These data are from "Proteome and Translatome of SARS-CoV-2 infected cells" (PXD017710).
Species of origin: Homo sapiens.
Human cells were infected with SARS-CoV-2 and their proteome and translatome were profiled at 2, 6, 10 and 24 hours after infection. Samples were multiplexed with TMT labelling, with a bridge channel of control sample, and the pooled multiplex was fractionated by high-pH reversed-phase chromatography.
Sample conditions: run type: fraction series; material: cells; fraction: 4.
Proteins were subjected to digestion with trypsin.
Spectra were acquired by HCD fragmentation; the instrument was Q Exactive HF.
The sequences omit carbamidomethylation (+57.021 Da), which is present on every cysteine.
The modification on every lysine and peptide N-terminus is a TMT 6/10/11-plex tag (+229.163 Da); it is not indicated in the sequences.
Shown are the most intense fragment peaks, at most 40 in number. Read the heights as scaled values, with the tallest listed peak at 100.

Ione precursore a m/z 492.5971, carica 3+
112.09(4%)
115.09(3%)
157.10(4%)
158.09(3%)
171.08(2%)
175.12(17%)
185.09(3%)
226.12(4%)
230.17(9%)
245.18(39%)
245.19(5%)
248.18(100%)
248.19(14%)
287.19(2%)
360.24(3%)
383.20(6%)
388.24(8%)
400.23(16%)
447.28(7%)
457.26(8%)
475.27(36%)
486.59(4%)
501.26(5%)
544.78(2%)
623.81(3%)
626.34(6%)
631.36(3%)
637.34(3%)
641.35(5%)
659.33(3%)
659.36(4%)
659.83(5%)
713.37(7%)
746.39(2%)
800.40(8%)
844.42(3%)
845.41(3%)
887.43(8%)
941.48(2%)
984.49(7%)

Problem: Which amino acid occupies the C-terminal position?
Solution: Arginine (R)

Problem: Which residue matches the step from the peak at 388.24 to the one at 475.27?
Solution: The residue mass of serine (S) is 87.03, which matches the gap of 87.03.

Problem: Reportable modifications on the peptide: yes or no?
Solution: No.

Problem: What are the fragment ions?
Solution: 175.12 y1 +R; 400.23 y3 +PQ; 501.26 y9^2; 544.78 y10^2 +S; 287.19 b1 +G; 388.24 b2 +T; 475.27 b3 +S; 659.36 b5 +PS; 746.39 b6 +S; 158.09 y1-NH3; 383.20 y3-NH3; 626.34 y5-NH3; 713.37 y6-NH3; 800.40 y7-NH3; 887.43 y8-NH3; 984.49 y9-NH3; 457.26 b3-H2O; 641.35 b5-H2O; 360.24 a2; 447.28 a3; 631.36 a5; 486.59 precursor-H2O^3; 157.10 int. SP-CO; 185.09 int. SP; 226.12 int. PQ; 112.09 imm. R-NH3; 230.17 intact tag

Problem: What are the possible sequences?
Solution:
1) GTSPSSSSRPQR: 0.99

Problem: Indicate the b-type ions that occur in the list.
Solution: b1, b2, b3, b5 and b6.